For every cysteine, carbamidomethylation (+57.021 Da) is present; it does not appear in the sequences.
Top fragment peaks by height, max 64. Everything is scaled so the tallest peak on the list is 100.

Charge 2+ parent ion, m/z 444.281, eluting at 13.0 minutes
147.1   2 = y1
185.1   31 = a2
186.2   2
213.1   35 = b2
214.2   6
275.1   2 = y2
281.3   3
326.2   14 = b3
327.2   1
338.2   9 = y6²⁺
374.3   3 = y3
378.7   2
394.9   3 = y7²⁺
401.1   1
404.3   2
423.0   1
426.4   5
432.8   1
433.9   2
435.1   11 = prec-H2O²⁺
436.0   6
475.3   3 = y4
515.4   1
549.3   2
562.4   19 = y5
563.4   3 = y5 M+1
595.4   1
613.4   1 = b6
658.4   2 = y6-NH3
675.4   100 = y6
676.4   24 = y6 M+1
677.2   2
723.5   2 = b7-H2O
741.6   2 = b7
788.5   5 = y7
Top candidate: VLLSTVQK (confident, 99%)
PTMs: none; Monoisotopic mass: 886.5488 Da; Explained intensity: 88%; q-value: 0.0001; Measured neutral mass: 886.547 Da; Order not fixed by the main ion series: none

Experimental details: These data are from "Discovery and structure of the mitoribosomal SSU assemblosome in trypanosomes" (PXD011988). Source organism: Trypanosoma brucei brucei TREU927. The sample: strain: TREU927; material: affinity-purified mitoribosomal small subunit assembly intermediate. Proteins were digested with trypsin. The mass spectrometer was LTQ Orbitrap Elite. Fragment m/z values are accurate only to about 0.5.